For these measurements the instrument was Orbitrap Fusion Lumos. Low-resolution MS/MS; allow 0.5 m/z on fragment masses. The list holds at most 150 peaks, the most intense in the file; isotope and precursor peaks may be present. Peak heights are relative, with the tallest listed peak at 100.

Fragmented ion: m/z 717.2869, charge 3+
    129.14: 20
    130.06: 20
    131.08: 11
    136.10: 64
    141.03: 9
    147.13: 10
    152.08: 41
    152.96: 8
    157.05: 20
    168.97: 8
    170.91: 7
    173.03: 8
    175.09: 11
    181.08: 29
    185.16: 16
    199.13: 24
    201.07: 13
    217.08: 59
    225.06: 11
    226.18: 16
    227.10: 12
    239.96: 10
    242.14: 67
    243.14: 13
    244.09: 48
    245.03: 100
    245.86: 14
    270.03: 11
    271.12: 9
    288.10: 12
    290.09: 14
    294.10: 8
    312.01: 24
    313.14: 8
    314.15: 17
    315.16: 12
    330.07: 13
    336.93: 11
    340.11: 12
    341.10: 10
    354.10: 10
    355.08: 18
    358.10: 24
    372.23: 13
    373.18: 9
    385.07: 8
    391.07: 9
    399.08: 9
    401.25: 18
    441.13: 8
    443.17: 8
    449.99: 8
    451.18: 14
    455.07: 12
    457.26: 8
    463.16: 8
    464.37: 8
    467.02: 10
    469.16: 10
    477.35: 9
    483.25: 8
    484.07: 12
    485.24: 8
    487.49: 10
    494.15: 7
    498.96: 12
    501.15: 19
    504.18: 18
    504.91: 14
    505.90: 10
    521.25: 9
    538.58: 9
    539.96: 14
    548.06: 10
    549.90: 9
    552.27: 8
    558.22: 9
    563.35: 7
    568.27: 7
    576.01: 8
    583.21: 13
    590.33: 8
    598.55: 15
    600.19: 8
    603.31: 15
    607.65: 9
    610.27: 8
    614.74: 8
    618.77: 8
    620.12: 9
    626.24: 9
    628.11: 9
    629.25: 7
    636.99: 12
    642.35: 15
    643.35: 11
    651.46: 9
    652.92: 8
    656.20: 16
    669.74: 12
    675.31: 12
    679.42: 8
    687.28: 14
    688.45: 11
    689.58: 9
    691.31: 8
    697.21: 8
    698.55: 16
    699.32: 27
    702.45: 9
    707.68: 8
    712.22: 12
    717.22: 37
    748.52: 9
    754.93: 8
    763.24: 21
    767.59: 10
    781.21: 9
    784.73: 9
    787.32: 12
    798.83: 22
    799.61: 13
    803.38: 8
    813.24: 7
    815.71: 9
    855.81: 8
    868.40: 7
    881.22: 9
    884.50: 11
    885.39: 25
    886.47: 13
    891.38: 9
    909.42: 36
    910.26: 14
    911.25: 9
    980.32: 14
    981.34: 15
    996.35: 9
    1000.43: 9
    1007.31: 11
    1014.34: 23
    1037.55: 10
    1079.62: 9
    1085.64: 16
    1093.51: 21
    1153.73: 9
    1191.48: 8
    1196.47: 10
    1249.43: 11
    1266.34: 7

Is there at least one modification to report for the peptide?
Yes. Modification(s): phosphorylation on S7 and phosphorylation on S11.

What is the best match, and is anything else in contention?
DELAELS(ph)EAES(ph)EGEEKPK
Conf.: near certain, 99%

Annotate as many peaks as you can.
245.03 b2, 217.08 a2, 244.09 y2, 885.39 y8-H3PO4, 358.10 b3, 501.15 y4, 687.28 y6, 330.07 a3, 886.47 y8-H3PO4 isotope, 372.23 y3, 340.11 b3-H2O, 147.13 y1, 558.22 b5, 618.77 b11-H3PO4^2+, 691.31 y12-H3PO4^2+

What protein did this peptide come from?
Chromodomain-helicase-DNA-binding protein 9 (Chd9, Q8BYH8), residues 1461 to 1478.

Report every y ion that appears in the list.
y1, y2, y3, y4 and y6.

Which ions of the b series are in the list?
b2, b3 and b5.